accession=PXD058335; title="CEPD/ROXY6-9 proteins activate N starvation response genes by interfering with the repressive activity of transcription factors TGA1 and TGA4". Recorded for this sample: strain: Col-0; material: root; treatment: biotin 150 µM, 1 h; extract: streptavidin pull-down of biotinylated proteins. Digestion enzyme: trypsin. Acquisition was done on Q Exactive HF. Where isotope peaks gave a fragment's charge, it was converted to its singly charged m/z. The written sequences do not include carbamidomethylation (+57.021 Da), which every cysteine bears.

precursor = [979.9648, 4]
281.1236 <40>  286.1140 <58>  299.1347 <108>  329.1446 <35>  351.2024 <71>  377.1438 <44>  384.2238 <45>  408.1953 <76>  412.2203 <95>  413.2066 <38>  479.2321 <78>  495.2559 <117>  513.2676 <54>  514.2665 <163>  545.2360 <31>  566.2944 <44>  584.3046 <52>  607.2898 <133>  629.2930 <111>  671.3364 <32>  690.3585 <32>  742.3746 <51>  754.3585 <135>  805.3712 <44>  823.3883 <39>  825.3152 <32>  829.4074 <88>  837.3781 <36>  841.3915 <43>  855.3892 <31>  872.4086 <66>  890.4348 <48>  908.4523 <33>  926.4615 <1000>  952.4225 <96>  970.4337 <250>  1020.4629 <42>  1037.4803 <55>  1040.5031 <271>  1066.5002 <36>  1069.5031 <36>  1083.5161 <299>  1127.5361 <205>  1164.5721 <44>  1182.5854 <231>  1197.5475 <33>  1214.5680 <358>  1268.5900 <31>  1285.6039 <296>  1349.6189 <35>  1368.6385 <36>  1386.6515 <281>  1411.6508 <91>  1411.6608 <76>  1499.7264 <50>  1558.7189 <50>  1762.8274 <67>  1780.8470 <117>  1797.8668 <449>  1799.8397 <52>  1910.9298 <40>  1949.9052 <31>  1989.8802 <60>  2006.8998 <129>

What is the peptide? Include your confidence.
LM[+15.9949]FAQFSELVNDFYNNGLPSNLTASSNPSLDYGFK, 0.99

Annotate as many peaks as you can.
internal PSN-H2O (281.1236), internal NNG (286.1140), internal PSN (299.1347), internal VND (329.1446), y(3) (351.2024), internal NDF (377.1438), b(3) (408.1953), internal LPSN (412.2203), b(4) (479.2321), internal PSNLT (513.2676), y(4) (514.2665), internal PSNLTA (584.3046), b(5) (607.2898), y(5) (629.2930), b(6)-CH4SO (690.3585), y(6) (742.3746), b(6) (754.3585), y(7) (829.4074), b(7) (841.3915), y(17)-H2O++ (890.4348), y(8)-H2O (908.4523), y(8) (926.4615), b(8)-H2O (952.4225), b(8) (970.4337), y(9) (1040.5031), b(9)-NH3 (1066.5002), b(9) (1083.5161), y(10) (1127.5361), b(10)-H2O (1164.5721), b(10) (1182.5854), y(11)-NH3 (1197.5475), y(11) (1214.5680), y(12)-NH3 (1268.5900), y(12) (1285.6039), y(13)-H2O (1368.6385), y(13) (1386.6515), b(12) (1411.6608), y(14) (1499.7264), b(13) (1558.7189), y(17)-NH3 (1780.8470), y(17) (1797.8668), b(17)-NH3 (1989.8802), b(17) (2006.8998)

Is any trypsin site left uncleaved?
Missed sites: 0.

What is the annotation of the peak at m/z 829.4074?
The ion y(7) gives the peak at m/z 829.4074; it corresponds to the last 7 residues (SLDYGFK), charge 1+.

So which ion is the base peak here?
Ion y(8) is the peak at m/z 926.4615: the last 8 residues (PSLDYGFK), charge 1+.

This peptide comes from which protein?
Phenylalanine ammonia-lyase 2 (PAL2, P45724), residues 423 to 457 (other genes whose proteins hold it: 2).